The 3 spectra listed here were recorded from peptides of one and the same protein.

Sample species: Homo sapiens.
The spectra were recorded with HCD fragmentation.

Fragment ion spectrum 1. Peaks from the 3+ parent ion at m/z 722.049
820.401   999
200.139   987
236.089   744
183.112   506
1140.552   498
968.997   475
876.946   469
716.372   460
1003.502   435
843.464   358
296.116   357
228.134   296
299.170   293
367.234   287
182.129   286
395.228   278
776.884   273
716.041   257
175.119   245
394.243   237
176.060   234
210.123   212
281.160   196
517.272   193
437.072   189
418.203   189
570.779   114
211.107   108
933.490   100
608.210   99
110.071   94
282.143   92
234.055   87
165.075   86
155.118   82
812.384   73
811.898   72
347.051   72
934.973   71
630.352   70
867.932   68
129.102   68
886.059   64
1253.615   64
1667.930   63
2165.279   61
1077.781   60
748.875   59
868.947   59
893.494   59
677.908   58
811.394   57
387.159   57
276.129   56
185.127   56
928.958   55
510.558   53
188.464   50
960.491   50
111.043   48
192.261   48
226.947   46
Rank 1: QVALLSGNQLHC[+57.0215]GGVLVNER
Reliability: confident
Peak identities:
110.071 imm. H
175.119 y1
185.127 internal AL
200.139 a2
210.123 b2-H2O
211.107 b2-NH3
228.134 b2
281.160 b3-H2O
282.143 b3-NH3
299.170 b3
387.159 internal SGNQ
394.243 b4-H2O
395.228 b4-NH3
418.203 y3
517.272 y4
570.779 y10^2
630.352 y5
716.041 parent-H2O^3
716.372 parent-NH3^3
776.884 y14^2
811.394 y15-H2O^2
811.898 y15-NH3^2
820.401 y15^2
843.464 y8
867.932 y16-H2O^2
876.946 y16^2
893.494 b9-H2O
933.490 y17^2
960.491 y18-NH3^2
968.997 y18^2
1003.502 y9
1140.552 y10

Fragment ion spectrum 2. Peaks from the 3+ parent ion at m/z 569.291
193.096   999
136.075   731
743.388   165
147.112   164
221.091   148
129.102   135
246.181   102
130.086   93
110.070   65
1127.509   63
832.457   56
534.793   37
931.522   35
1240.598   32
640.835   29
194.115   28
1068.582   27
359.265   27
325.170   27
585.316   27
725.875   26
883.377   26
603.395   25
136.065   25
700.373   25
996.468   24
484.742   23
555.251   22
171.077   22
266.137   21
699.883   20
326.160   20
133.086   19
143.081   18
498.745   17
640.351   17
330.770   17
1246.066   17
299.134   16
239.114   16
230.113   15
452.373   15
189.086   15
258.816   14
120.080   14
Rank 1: GYSTQTHVNDLMLVK
Reliability: confident
Peak identities:
110.070 imm. H
129.102 y1-H2O
130.086 y1-NH3
136.075 imm. Y
147.112 y1
171.077 internal ST-H2O
189.086 internal ST
193.096 a2
221.091 b2
230.113 internal TQ
239.114 internal TH
246.181 y2
359.265 y3
534.793 y9^2
585.316 y10^2
603.395 y5
640.351 y11-H2O^2
640.835 y11-NH3^2
699.883 y12^2
743.388 y13^2
832.457 y7
931.522 y8
1068.582 y9

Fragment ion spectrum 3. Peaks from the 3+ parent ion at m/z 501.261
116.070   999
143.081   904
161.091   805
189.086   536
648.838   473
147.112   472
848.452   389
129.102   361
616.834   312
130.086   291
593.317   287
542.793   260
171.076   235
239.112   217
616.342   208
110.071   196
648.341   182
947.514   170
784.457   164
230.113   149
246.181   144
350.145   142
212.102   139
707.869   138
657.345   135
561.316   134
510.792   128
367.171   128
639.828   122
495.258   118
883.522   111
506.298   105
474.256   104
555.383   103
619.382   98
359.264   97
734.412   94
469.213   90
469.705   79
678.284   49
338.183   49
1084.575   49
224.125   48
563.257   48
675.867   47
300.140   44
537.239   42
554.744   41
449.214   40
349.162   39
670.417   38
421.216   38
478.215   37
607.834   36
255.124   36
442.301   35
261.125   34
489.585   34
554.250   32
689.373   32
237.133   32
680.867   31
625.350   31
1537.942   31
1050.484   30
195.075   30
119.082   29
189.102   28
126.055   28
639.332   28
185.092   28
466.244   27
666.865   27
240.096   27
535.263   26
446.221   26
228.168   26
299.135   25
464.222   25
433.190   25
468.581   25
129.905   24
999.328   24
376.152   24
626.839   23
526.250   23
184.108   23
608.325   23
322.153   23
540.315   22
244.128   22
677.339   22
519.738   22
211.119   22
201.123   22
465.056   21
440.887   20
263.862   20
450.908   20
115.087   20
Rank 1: STQTHVNDLM[+15.9949]LVK
Reliability: confident
Peak identities:
110.071 imm. H
129.102 y1-H2O
130.086 y1-NH3
147.112 y1
161.091 a2
171.076 b2-H2O
189.086 b2
211.119 internal TH-CO
212.102 internal TQ-H2O
228.168 y2-H2O
230.113 internal TQ
237.133 internal HV
239.112 internal TH
246.181 y2
261.125 internal LM[+15.9949]
299.135 b3-H2O
338.183 internal THV
349.162 internal QTH-H2O
359.264 y3
367.171 internal QTH
376.152 internal DLM[+15.9949]
433.190 b8-H2O^2
442.301 y4-CH4SO
495.258 parent-H2O^3
506.298 y4
510.792 y9-CH4SO^2
537.239 b5-H2O
542.793 y9^2
555.383 y5-CH4SO
561.316 y10-CH4SO^2
563.257 b10-H2O^2
593.317 y10^2
619.382 y5
625.350 y11-CH4SO^2
648.341 y11-H2O^2
648.838 y11-NH3^2
657.345 y11^2
675.867 y12-CH4SO^2
707.869 y12^2
734.412 y6
784.457 y7-CH4SO
848.452 y7
883.522 y8-CH4SO
947.514 y8
1084.575 y9

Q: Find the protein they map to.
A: Kallikrein-7 (KLK7, P49862).

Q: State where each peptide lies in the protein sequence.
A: QVALLSGNQLHCGGVLVNER (44-63), GYSTQTHVNDLMLVK (103-117), STQTHVNDLMLVK (105-117).

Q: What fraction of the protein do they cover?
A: In residues: 35 of 253, or 14%.